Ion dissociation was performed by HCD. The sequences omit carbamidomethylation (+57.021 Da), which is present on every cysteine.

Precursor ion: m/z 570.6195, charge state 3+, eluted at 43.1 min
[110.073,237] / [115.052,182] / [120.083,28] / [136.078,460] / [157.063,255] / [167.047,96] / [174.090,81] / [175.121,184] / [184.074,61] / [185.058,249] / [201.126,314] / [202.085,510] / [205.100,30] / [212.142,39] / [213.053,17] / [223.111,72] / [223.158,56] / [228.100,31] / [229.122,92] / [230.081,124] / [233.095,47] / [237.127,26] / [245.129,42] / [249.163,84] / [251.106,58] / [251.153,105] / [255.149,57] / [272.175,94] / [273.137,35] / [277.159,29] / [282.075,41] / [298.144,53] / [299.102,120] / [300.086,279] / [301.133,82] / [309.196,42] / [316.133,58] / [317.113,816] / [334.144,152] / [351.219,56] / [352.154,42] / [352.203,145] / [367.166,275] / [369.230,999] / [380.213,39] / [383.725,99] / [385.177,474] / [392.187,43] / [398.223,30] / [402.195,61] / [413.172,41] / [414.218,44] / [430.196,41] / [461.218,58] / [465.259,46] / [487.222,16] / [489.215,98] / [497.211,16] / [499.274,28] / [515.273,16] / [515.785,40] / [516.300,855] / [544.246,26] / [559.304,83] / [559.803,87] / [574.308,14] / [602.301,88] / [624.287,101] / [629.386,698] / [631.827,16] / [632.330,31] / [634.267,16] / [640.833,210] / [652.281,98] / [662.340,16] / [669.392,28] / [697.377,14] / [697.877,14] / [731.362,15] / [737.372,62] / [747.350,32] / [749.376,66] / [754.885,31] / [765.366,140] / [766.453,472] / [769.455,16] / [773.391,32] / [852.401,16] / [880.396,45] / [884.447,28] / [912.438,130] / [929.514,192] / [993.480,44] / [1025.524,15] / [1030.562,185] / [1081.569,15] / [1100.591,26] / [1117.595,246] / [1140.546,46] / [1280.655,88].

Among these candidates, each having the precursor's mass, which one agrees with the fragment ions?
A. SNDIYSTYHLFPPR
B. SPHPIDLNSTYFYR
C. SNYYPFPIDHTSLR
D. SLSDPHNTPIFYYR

Option A. Matched fragment ions of the b and y series: 19 for A, 2 for B, 3 for C and 3 for D.

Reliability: 99%
Assigned peaks:
m/z 175.121: y1
m/z 272.175: y2
m/z 369.230: y3
m/z 516.300: y4
m/z 629.386: y5
m/z 766.453: y6
m/z 383.725: y6^2
m/z 929.514: y7
m/z 465.259: y7^2
m/z 1030.562: y8
m/z 515.785: y8^2
m/z 1117.595: y9
m/z 559.304: y9^2
m/z 1280.655: y10
m/z 640.833: y10^2
m/z 697.377: y11^2
m/z 754.885: y12^2
m/z 202.085: b2
m/z 317.113: b3
m/z 430.196: b4
m/z 255.149: y2-17
m/z 351.219: y3-18
m/z 352.203: y3-17
m/z 499.274: y4-17
m/z 631.827: y10-18^2
m/z 184.074: b2-18
m/z 185.058: b2-17
m/z 299.102: b3-18
m/z 300.086: b3-17
m/z 413.172: b4-17
m/z 174.090: a2
m/z 201.126: int(DI-28)
m/z 223.111: int(YS-28)
m/z 223.158: int(HL-28)
m/z 229.122: int(DI)
m/z 230.081: int(ND)
m/z 233.095: int(YS-18)
m/z 249.163: int(IY-28)
m/z 251.106: int(YS)
m/z 251.153: int(HL)
m/z 273.137: int(YH-28)
m/z 277.159: int(IY)
m/z 301.133: int(YH)
m/z 334.144: int(YST-18)
m/z 352.154: int(YST)
m/z 392.187: int(DIY)
m/z 398.223: int(HLF)
m/z 414.218: int(YHL)
m/z 489.215: int(STYH)
m/z 110.073: immonium H
m/z 120.083: immonium F
m/z 136.078: immonium Y
m/z 559.803: y9^2 iso1
m/z 697.877: y11^2 iso1